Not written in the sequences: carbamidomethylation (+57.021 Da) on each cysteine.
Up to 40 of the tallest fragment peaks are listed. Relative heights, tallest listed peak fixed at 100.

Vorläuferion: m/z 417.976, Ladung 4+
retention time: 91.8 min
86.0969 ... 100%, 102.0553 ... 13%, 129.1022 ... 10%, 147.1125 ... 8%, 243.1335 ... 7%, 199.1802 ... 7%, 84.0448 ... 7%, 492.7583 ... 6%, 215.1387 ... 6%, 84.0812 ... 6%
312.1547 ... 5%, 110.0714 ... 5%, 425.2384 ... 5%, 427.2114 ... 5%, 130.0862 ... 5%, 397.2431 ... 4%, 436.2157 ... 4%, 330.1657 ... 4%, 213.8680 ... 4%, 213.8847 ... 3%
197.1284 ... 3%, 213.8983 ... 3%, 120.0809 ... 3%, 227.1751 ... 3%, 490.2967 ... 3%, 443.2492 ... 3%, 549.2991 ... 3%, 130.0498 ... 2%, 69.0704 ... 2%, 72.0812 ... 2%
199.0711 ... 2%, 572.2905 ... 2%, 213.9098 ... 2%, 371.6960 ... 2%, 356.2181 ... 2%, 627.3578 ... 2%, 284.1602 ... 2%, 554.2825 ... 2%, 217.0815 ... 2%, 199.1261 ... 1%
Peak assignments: 147.1125 y1 | 490.2967 y5 | 627.3578 y6 | 371.6960 y7 2+ | 436.2157 y8 2+ | 492.7583 y9 2+ | 549.2991 y10 2+ | 217.0815 b2 | 330.1657 b3 | 443.2492 b4 | 572.2905 b5 | 129.1022 y1-H2O | 130.0862 y1-NH3 | 427.2114 y8-H2O 2+ | 199.0711 b2-H2O | 312.1547 b3-H2O | 425.2384 b4-H2O | 554.2825 b5-H2O | 102.0553 a1 | 199.1802 internal-II-CO | 215.1387 internal-IE-CO | 227.1751 internal-II | 243.1335 internal-IE | 356.2181 internal-IIE | 84.0448 Imm-E-H2O | 84.0812 Imm-K-NH3 | 86.0969 Imm-L/I | 110.0714 Imm-H
First choice: ESIIELLEDHASGKK
Probability correct: 0.99
Runners-up: none found
Calculated mass: 1667.8730 Da
Matched intensity: 87%
Precursor neutral mass: 1667.875 Da
Order not shown by the fragments: E1-S2, A11-K14

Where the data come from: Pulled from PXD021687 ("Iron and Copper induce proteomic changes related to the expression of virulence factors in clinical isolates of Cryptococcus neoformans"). Sample organism: Cryptococcus neoformans VNI. Experimental condition: strain: clinical isolate 2807 (VNI); material: cytoplasmic protein extract of yeast cells; medium: minimal medium. Enzymatic digestion was performed using trypsin. The data come from Q Exactive HF.